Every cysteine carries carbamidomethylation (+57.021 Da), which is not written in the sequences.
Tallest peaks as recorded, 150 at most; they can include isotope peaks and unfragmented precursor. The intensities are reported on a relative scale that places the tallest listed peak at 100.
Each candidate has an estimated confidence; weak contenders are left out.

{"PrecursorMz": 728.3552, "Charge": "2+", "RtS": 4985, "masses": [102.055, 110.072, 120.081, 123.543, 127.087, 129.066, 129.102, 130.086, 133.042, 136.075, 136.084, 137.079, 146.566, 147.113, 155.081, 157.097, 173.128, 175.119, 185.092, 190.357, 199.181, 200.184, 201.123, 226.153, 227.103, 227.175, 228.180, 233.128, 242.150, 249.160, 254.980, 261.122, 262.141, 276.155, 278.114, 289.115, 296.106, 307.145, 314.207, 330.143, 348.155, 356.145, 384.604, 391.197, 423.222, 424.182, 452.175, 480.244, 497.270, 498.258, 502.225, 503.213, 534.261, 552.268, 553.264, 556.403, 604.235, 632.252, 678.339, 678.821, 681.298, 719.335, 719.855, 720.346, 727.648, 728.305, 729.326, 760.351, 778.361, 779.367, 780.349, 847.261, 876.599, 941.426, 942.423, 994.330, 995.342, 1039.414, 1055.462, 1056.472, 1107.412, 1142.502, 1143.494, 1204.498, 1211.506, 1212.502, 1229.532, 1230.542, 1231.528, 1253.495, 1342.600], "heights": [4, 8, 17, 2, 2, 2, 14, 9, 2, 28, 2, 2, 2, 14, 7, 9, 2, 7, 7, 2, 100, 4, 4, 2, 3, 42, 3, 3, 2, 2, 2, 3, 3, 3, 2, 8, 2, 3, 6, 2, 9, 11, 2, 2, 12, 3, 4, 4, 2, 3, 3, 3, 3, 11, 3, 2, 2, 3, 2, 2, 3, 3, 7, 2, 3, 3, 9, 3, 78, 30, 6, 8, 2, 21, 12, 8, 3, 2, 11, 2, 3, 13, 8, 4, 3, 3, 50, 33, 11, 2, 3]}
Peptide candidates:
* LLSSNYPEEFEK (prob. 99%)
Mods: none | Theoretical neutral mass: 1454.6929 Da | Error: +2.0 ppm | Intensity explained: 76% | From protein: TPR and ankyrin repeat-containing protein 1 (TRANK1, O15050)
Fragment assignments:
ion	m/z
a2	199.18
y6	778.36
y10	1229.53
b2	227.18
y10 iso1	1230.54
y6 iso1	779.37
imm Y	136.08
y7	941.43
imm F	120.08
y1	147.11
y1-H2O	129.10
y9	1142.50
y3	423.22
y7 iso1	942.42
y8	1055.46
internal PEE	356.15
y4	552.27
y1-NH3	130.09
internal SSN	289.12
b3	314.21
a2 iso1	200.18
internal SSNY	452.18
imm E	102.06
internal LS	201.12
internal PE	227.10
y11	1342.60
internal YP	261.12
internal PEEFE	632.25
y10-NH3	1212.50
b5-NH3	498.26
b2 iso1	228.18
y2	276.16
y10-H2O	1211.51
y4-H2O	534.26
internal YP-CO	233.13
internal PEEF	503.21
y6-H2O	760.35
y5	681.30
parent-H2O^2+	719.34
y8 iso1	1056.47
b6	678.34
internal LS-CO	173.13
imm Y iso1	137.08
internal NY	278.11
b5-H2O	497.27

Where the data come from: Biological source: Homo sapiens. Recorded for this sample: material: peripheral blood mononuclear cell nuclear extract; treatment: none (nuclear proteome); extract: nuclear extract, FASP digest; method: label-free, SAX fractionation; fraction: SAX pH 4. How were the ions fragmented? By HCD.